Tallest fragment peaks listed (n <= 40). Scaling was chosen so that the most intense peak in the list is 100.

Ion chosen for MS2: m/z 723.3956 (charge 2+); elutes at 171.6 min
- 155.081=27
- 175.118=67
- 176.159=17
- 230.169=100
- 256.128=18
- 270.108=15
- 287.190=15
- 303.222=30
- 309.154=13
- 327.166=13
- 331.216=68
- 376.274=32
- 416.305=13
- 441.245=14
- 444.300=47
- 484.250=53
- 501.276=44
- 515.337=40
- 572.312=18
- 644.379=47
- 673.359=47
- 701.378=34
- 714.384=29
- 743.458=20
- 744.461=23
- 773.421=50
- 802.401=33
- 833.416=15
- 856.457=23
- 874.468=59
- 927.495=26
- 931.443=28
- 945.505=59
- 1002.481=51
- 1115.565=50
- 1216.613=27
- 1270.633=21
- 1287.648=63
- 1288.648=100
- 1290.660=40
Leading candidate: (+229.16)-TLAEETAPGTAR
Assignment confidence: very high, 99%
Modifications: a TMT 6/10/11-plex tag on the N-terminus | Precursor mass error: +2.9 ppm | Matched intensity: 70% | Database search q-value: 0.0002 | Source protein: NEDD8-activating enzyme E1 regulatory subunit (CHLRE_01g002350v5, A0A2K3E4R9) | Residues: 415-426
Peaks accounted for: internal PG (155.08); y1 (175.12); whole tag (230.17); internal PGT (256.13); a1 (303.22); internal TAPG (327.17); b1 (331.22); a2 (416.31); b2 (444.30); y5-NH3 (484.25); y5 (501.28); b3 (515.34); y6 (572.31); b4 (644.38); y7 (673.36); p-H2O(2+) (714.38); b5 (773.42); y8 (802.40); b6-H2O (856.46); b6 (874.47); b7-H2O (927.50); y9 (931.44); b7 (945.51); y10 (1002.48); y11 (1115.57)

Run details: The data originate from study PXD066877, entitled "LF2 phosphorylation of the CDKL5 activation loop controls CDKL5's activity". The sample was obtained from Chlamydomonas reinhardtii. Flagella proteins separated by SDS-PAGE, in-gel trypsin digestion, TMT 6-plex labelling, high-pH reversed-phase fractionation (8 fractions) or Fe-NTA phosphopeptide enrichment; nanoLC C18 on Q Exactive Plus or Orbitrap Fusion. Protein cleavage by trypsin. The data were collected using HCD fragmentation.